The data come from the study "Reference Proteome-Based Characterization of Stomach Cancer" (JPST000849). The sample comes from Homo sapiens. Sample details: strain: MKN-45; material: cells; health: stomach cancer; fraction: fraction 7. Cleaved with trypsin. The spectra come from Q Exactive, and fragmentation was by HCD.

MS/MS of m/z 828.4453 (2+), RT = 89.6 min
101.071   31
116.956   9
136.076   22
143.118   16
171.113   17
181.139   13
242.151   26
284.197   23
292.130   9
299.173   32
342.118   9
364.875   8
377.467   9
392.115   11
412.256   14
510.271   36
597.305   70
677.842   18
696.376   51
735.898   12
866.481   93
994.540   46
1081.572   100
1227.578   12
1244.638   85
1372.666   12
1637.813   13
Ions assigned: y1 at 181.139; y5 at 510.271; y6 at 597.305; y7 at 696.376; y9 at 866.481; y10 at 994.540; y11 at 1081.572; y12 at 1244.638; b2 at 171.113; b3 at 284.197; b4 at 412.256; y13-H2O^2 at 677.842; a2 at 143.118; int LQ at 242.151; int QY at 292.130; int GLQ at 299.173; imm. Q at 101.071; imm. Y at 136.076
Sequences that fit: {"LGLQYSQGLVSGSNAR[Label:13C(6)]": "99%"}
PTMs: a heavy SILAC label on R16 | Bond coverage: 10 of 15 | Protein's organism: Homo sapiens